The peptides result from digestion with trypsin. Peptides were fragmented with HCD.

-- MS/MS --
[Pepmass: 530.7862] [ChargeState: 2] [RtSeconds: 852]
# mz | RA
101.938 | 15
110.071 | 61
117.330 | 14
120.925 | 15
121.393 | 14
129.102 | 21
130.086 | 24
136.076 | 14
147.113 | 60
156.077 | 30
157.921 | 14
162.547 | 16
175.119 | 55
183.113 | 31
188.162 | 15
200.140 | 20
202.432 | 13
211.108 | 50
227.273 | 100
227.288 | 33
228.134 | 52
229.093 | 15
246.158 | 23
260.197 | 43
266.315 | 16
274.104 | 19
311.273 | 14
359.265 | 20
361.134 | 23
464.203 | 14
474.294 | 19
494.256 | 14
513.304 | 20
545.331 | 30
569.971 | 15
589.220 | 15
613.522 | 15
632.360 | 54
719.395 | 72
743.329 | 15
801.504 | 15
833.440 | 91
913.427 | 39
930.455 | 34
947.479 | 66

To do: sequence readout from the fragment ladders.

Charge 2+ and m/z 530.7862 put the neutral mass of the precursor at 1059.558 Da.

y ions in order from the C-terminus, measured from water plus a proton (19.018):
y1 147.113: +128.095 = K
y2 260.197: +113.084 = L/I
y3 359.265: +99.068 = V
y4 474.294: +115.029 = D
y5 545.331: +71.037 = A
y6 632.360: +87.029 = S
y7 719.395: +87.035 = S
y8 833.440: +114.045 = N
y9 947.479: +114.039 = N
From the last y ion up to MH+: 113.09 = L/I

The match is INNSSADVLK (calculated mass 1059.556 Da). The mass differences alone cannot distinguish L from I.

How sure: confident, 99%
Fragment annotation: y8 at 833.440; y7 at 719.395; y9 at 947.479; y1 at 147.113; y6 at 632.360; b2 at 228.134; b2-17 at 211.108; y2 at 260.197; y9-17 at 930.455; y5 at 545.331; y1-17 at 130.086; internal SSAD at 361.134; y1-18 at 129.102; a2 at 200.140; y3 at 359.265; internal SAD at 274.104; y4 at 474.294; internal NN at 229.093